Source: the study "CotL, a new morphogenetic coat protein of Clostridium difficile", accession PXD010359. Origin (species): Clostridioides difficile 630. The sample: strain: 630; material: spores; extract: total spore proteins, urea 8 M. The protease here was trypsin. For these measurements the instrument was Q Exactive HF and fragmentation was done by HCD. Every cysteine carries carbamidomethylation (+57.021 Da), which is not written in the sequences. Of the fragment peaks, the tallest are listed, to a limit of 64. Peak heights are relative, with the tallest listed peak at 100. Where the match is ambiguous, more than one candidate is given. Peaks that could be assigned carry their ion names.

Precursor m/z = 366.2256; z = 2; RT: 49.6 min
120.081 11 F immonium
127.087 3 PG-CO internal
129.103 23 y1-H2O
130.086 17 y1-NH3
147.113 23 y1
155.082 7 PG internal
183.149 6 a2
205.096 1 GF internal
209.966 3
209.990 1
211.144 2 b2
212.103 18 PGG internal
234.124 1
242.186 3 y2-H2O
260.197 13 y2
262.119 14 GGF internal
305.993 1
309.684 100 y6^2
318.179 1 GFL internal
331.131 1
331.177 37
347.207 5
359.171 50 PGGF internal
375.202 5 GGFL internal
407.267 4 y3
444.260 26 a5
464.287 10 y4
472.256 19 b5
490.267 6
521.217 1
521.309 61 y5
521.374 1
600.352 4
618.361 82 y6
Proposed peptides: {"IPGGFLK": "very strong"}
PTMs: none
Calculated monoisotopic mass: 730.4378 Da
Explained intensity: 89%
Bonds covered: 6 of 6
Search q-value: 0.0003
From protein: Polyribonucleotide nucleotidyltransferase (pnp, Q18BI4)
Residues: 73-79
Order taken from the database: none